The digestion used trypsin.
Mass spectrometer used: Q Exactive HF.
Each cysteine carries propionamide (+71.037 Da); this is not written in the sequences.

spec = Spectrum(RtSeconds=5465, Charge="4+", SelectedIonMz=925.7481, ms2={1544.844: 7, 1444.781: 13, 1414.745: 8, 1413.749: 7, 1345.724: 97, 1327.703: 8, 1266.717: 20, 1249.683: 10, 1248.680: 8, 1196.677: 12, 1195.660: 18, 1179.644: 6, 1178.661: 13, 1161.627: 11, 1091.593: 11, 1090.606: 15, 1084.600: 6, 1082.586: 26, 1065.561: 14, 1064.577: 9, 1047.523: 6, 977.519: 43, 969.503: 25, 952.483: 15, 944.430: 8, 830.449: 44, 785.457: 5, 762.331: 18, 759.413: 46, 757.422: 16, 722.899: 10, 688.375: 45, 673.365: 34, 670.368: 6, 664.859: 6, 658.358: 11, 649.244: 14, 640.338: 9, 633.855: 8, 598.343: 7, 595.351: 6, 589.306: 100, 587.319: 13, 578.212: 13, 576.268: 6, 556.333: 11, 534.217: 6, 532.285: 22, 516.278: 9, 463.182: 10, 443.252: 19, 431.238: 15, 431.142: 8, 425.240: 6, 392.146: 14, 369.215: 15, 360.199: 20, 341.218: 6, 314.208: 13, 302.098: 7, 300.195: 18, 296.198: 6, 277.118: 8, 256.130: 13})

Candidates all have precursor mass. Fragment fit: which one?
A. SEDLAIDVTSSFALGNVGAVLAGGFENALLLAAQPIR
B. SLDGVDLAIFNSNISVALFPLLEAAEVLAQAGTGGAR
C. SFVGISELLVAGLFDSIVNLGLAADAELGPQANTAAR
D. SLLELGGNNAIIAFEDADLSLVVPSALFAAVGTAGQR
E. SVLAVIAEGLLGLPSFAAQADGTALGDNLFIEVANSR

(D)

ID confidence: secure
Peak assignments: 256.130 is internal-PSA; 277.118 is internal-FE; 296.198 is b3-18; 300.195 is internal-SLV; 302.098 is internal-DAD; 314.208 is b3; 360.199 is y3; 369.215 is internal-PSAL; 392.146 is internal-FED; 425.240 is b4-18; 431.142 is internal-EDAD; 431.238 is y4; 443.252 is b4; 463.182 is internal-AFED; 532.285 is y5; 556.333 is b5; 587.319 is internal-PSALFA; 589.306 is y6; 595.351 is b6-18; 664.859 is y14-17(2+); 673.365 is y14(2+); 688.375 is y7; 722.899 is y15(2+); 759.413 is y8; 830.449 is y9; 952.483 is b10-17; 969.503 is b10; 977.519 is y10; 1064.577 is b11-18; 1065.561 is b11-17; 1082.586 is b11; 1090.606 is y11; 1161.627 is y12; 1195.660 is b12; 1248.680 is y13; 1249.683 is b13-17; 1266.717 is b13; 1327.703 is y14-18; 1345.724 is y14; 1444.781 is y15